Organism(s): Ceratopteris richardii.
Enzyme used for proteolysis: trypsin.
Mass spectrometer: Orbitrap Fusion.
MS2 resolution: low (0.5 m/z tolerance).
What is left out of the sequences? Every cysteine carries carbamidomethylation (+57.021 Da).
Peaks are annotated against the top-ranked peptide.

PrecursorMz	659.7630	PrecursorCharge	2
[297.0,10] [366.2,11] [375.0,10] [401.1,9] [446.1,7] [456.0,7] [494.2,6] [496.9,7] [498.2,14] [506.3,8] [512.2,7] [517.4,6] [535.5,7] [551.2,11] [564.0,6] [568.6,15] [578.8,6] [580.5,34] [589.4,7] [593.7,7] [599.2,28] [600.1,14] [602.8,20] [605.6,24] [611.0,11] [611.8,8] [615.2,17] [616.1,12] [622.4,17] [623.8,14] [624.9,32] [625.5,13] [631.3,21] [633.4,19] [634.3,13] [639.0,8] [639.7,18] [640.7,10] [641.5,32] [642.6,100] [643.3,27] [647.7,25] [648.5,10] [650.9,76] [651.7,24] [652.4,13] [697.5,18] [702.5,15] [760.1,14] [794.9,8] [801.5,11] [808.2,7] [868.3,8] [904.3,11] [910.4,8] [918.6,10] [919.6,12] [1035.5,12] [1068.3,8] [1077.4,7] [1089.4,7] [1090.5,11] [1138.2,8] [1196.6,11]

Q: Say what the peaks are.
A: 512.2 -> y4 | 599.2 -> y5 | 918.6 -> y8 | 517.4 -> y9^2 | 1090.5 -> y10 | 602.8 -> y11^2 | 631.3 -> y12^2 | 401.1 -> b5 | 494.2 -> y4-18 | 593.7 -> y11-18^2 | 498.2 -> b6-18 | 904.3 -> b10-18 | 1068.3 -> b11-17 | 650.9 -> precursor-18^2 | 600.1 -> y5 iso1

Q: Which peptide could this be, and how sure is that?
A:
1. GGNGDDGFSDYSK (confident, 99%)